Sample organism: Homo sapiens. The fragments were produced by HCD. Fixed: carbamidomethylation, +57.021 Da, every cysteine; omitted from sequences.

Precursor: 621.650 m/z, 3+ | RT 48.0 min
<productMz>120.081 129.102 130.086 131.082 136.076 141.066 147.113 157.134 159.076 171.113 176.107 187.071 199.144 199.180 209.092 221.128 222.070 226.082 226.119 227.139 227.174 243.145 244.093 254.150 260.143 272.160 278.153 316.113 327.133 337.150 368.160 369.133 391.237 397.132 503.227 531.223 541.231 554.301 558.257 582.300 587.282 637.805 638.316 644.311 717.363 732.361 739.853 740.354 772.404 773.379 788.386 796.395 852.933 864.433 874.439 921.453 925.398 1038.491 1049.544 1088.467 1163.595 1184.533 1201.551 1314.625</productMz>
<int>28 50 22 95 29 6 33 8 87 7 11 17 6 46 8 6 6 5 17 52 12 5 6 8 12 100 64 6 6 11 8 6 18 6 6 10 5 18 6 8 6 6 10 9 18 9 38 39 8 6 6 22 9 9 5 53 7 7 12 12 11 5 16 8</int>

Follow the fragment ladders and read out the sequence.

Charge 3+ and m/z 621.650 put the neutral mass of the precursor at 1861.928 Da.

Here is the y series, read from the C-terminus and starting from water plus a proton (19.018):
y1 147.113: +128.095 = K
y2 278.153: +131.040 = M
y3 391.237: +113.084 = L/I
y4 554.301: +163.064 = Y
y5 717.363: +163.062 = Y
y6 864.433: +147.070 = F
y7 921.453: +57.020 = G
y8 1049.544: +128.091 = K
y9 1163.595: +114.051 = N
Delta mass, final y ion to intact peptide (MH+): 699.34 = a gap that this step does not resolve

b fragments, read from the N-terminus, starting with one proton (1.007):
b2 159.076: +158.069 = tentatively A + S, or G + T, order unknown
b3 272.160: +113.084 = L/I

Joining the ladders at b 272.160 and y 1163.595: 428.19 = a gap that this step does not resolve

That gives {158.069}L{428.19}NKGFYYLMK; these steps do not settle the rest. Mass does not tell L from I, so L stands for either.

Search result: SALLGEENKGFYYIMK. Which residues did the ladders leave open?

158.069 Da is SA, whose residues add up to 158.069.
428.19 Da is LGEE, whose residues add up to 428.191.
Whole peptide: calculated 1861.928 Da, measured 1861.928.

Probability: 0.99
Fragment matches:
y1: 147.113
y2: 278.153
y3: 391.237
y4: 554.301
y5: 717.363
y6: 864.433
y7: 921.453
y8: 1049.544
y9: 1163.595
y9^2+: 582.300
y12^2+: 739.853
y13^2+: 796.395
y14^2+: 852.933
b2: 159.076
b3: 272.160
y1-H2O: 129.102
y1-NH3: 130.086
y2-H2O: 260.143
b2-H2O: 141.066
b3-H2O: 254.150
a2: 131.082
int(LG): 171.113
int(GE): 187.071
int(LL-CO): 199.180
int(EN-H2O): 226.082
int(LL): 227.174
int(NK): 243.145
int(EN): 244.093
int(GEE): 316.113
int(YY): 327.133
int(GFY): 368.160
int(GFYY): 531.223
int(FYYI): 587.282
Imm-F: 120.081
Imm-Y: 136.076
y12^2+ 13C: 740.354